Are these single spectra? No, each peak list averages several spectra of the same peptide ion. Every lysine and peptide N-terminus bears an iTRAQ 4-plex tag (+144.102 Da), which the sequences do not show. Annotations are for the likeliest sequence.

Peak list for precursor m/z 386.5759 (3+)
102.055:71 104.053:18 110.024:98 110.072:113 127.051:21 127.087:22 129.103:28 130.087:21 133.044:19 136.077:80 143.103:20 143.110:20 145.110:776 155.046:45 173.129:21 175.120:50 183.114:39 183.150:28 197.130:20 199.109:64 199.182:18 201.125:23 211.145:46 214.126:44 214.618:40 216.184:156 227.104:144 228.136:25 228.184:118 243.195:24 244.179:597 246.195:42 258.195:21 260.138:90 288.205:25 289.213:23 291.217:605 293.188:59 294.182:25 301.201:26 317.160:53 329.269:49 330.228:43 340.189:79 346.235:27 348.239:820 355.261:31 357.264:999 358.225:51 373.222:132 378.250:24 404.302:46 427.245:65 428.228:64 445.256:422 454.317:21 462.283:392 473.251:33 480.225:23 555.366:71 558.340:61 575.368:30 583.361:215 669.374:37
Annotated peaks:
  291.217 y(1) +K
  348.239 y(2) +G
  462.283 y(3) +N
  575.368 y(4) +L
  244.179 b(1) +V
  357.264 b(2) +I
  454.317 b(3) +P
  583.361 b(4) +E
  330.228 y(2)-H2O
  445.256 y(3)-NH3
  558.340 y(4)-NH3
  216.184 a(1)
  329.269 a(2)
  555.366 a(4)
  183.150 IP-CO internal
  199.109 PE-CO internal
  211.145 IP internal
  227.104 PE internal
  228.136 LN internal
  340.189 IPE internal
  102.055 imm(E)
  145.110 cleaved tag
Suggested sequence: VIPELNGK
How sure: 0.99
Formula: C47[13C]6H92N12[15N]2O14 | Theoretical neutral mass: 1156.7059 Da

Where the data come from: Biological source: Plasmodium falciparum. Frag. method: HCD.